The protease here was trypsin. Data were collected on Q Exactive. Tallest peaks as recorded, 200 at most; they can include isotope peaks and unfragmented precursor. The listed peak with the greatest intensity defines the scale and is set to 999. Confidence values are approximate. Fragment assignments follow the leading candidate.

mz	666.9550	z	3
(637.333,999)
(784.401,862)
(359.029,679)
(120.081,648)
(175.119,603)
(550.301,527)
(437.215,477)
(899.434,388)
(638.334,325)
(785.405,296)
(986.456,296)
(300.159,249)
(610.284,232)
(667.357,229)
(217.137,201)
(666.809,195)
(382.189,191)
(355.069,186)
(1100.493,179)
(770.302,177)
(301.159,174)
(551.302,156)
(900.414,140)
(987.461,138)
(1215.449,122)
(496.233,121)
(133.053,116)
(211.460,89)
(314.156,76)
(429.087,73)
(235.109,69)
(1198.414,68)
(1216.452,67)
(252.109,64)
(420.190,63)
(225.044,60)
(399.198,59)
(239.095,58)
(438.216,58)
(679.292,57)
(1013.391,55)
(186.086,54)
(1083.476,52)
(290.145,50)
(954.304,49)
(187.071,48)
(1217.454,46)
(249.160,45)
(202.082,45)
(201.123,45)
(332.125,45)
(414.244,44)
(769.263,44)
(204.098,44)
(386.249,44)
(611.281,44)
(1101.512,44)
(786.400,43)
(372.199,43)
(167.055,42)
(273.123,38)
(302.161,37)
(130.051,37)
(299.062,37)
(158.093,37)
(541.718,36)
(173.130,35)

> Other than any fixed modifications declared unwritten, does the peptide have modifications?
Yes (carbamidomethylation on C6).

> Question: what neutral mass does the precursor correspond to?
Taking the proton mass 1.00728 off the m/z and then multiplying by 3 gives 1997.843 Da.

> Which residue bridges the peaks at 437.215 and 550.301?
The gap equals 113.086 and corresponds to leucine or isoleucine (L/I), which has a residue mass of 113.084.

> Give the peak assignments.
[(120.08, "immonium F"), (158.09, "y1-NH3"), (173.13, "internal SL-CO"), (175.12, "y1"), (201.12, "internal SL"), (202.08, "internal NS"), (217.14, "a2"), (235.11, "internal FS"), (252.11, "internal HN"), (273.12, "y2-NH3"), (290.15, "y2"), (382.19, "b3"), (420.19, "y3-NH3"), (437.22, "y3"), (438.22, "y3 iso1"), (496.23, "b4"), (541.72, "b9-H2O++"), (550.30, "y4"), (551.30, "y4 iso1"), (610.28, "b5"), (637.33, "y5"), (638.33, "y5 iso1"), (770.30, "b6"), (784.40, "y6"), (785.41, "y6 iso1"), (899.43, "y7"), (986.46, "y8"), (987.46, "y8 iso1"), (1013.39, "b8"), (1083.48, "y9-NH3"), (1100.49, "y9"), (1198.41, "b10-NH3"), (1215.45, "b10"), (1216.45, "b10 iso1"), (1217.45, "b10 iso2")]

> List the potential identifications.
MIHNNC[+57.0215]ENSDFSLFDR
Posterior probability: 99%
Could also be: n/a

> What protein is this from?
Carboxynorspermidine/carboxyspermidine decarboxylase (nspC, Q57F25), residues 160 to 175.

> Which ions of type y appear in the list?
y1, y2, y3, y4, y5, y6, y7, y8 and y9.